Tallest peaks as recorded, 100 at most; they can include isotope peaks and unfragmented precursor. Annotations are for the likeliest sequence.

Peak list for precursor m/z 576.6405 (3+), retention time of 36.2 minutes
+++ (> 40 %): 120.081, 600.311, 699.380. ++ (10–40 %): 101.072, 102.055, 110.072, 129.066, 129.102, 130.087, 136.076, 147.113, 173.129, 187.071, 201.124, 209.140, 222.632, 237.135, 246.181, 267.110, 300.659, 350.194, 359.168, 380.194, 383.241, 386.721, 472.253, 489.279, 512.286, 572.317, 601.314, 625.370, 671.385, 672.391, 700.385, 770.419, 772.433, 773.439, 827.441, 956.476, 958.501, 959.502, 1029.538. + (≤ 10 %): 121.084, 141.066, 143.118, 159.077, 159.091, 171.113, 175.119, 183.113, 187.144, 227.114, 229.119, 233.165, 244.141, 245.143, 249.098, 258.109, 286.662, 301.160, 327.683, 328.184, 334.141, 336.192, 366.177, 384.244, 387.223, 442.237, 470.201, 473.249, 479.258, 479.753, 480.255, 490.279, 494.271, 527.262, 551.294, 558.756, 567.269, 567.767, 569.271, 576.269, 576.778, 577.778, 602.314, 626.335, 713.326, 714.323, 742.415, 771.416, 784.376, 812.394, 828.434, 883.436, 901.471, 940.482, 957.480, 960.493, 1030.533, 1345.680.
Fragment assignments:
- 147.113: y1
- 246.181: y2
- 383.241: y3
- 512.286: y4
- 625.370: y5
- 772.433: y6
- 386.721: y6(2+)
- 901.471: y7
- 958.501: y8
- 479.753: y8(2+)
- 1029.538: y9
- 244.141: b2
- 359.168: b3
- 472.253: b4
- 600.311: b5
- 300.659: b5(2+)
- 699.380: b6
- 350.194: b6(2+)
- 770.419: b7
- 827.441: b8
- 956.476: b9
- 1345.680: b12
- 129.102: y1-18
- 130.087: y1-17
- 494.271: y4-18
- 442.237: y7-18(2+)
- 940.482: y8-18
- 227.114: b2-17
- 572.317: a5
- 671.385: a6
- 129.066: internal-AG
- 143.118: internal-VA-28
- 159.077: internal-GE-28
- 171.113: internal-VA
- 187.071: internal-GE
- 201.124: internal-DL-28
- 209.140: internal-HV-28
- 229.119: internal-DL
- 237.135: internal-HV
- 249.098: internal-EH-18
- 258.109: internal-AGE
- 267.110: internal-EH
- 334.141: internal-GEF
- 366.177: internal-EHV
- 380.194: internal-LEH
- 527.262: internal-FLEH
- 101.072: imm Q
- 102.055: imm E
- 110.072: imm H
- 120.081: imm F
- 121.084: imm F 13C
- 301.160: b5(2+) 13C
- 384.244: y3 13C
- 387.223: y6(2+) 13C
- 480.255: y8(2+) 13C
- 601.314: b5 13C
- 602.314: b5 13C2
- 672.391: a6 13C
- 700.385: b6 13C
- 771.416: b7 13C
- 773.439: y6 13C
- 957.480: b9 13C
- 959.502: y8 13C
- 1030.533: y9 13C
Candidates: {"SRDLQVAGEFLEHVK": "near certain, 99%"}
Modifications: none; Formula: C76H122N22O24; Precursor mass error: -0.3 ppm; Protein: Complement component C9 (c9, A0A1S3LT49); Organism: Salmo salar; Neutral mass: 1726.900 Da; Stretches of unproven order: S1-R2

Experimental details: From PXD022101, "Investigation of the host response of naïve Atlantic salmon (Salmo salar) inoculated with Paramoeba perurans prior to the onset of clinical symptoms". This sample is of Salmo salar origin. The sample: material: blood serum. The sample was digested using trypsin. Fragmentation by HCD; spectra measured on Q Exactive.